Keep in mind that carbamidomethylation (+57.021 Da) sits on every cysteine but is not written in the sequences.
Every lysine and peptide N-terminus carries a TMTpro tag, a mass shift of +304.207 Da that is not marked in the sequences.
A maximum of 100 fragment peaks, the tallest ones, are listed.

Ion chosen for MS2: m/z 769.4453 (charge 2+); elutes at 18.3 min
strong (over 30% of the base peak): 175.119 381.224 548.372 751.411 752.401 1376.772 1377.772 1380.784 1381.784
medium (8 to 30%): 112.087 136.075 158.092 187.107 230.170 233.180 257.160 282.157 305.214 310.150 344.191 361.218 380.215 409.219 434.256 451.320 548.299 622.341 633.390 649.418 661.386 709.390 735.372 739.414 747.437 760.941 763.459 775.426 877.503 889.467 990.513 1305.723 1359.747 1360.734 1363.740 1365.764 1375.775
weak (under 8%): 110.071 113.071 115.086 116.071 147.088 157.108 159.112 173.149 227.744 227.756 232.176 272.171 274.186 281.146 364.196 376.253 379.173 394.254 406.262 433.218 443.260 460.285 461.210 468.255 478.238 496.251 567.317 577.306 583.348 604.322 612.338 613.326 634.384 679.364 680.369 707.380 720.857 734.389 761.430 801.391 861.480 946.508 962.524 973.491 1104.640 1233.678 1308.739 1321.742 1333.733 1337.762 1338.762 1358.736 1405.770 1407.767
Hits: {"ENINNTPK": 0.99}
Error: +0.2 ppm; Matched intensity: 24%; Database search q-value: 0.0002; Organism: Homo sapiens; Residues the ladder does not order: none
Labelled peaks: 548.372 = y(2); 548.299 = b(2); 889.467 = b(5); 434.256 = b(1); 990.513 = b(6); 760.941 = parent-NH3²⁺; 775.426 = b(4); 661.386 = b(3); 305.214 = intact tag; 451.320 = y(1); 633.390 = a(3); 649.418 = y(3); 877.503 = y(5); 763.459 = y(4); 962.524 = a(6); 973.491 = b(6)-NH3; 1104.640 = y(7); 406.262 = a(1)

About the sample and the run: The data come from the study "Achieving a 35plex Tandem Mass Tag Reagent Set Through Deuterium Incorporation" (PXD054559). The biological material was derived from Homo sapiens. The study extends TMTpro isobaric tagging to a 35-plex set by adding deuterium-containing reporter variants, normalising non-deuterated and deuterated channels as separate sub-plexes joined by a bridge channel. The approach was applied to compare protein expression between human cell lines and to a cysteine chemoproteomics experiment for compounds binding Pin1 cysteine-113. The sample: material: cells. Protein cleavage by trypsin. Fragmentation | HCD.